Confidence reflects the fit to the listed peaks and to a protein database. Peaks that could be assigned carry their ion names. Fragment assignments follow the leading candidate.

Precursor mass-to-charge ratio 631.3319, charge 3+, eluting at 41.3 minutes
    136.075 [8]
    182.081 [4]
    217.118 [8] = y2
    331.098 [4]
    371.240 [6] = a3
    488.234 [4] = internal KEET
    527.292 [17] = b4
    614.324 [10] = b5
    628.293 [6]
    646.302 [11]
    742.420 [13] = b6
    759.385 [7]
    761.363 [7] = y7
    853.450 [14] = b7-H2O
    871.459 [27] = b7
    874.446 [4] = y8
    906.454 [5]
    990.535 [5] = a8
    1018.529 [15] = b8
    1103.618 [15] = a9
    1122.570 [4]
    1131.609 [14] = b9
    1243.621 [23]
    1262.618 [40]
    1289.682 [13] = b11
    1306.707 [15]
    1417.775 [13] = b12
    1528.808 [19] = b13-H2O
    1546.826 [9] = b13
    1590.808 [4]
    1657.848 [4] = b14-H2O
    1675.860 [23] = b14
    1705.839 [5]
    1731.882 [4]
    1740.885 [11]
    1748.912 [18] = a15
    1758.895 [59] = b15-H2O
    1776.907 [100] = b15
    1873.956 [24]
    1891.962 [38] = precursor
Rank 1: RELQSKEFLSAKEETP
Chance of being right: 99%
Modifications: none | Elemental formula: C82H134N22O29 | Mass error: +2.7 ppm | Intensity explained: 72% | Measured neutral mass: 1890.974 Da

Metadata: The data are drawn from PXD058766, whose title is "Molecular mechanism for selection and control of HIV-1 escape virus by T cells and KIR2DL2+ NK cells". Organisms in this study: Homo sapiens and Human immunodeficiency virus 1. The sample: strain: CD4.221-C*12:02; material: B lymphoblastoid cells; treatment: HIV-1 NL4-3 infection; genotype: virus wild type; time: 3 days post infection; extract: HLA class I peptides (W6/32 immunoprecipitation); fraction: odd fraction pool. Which protease was used? None; the peptides were measured undigested. Instrument = Q Exactive HF.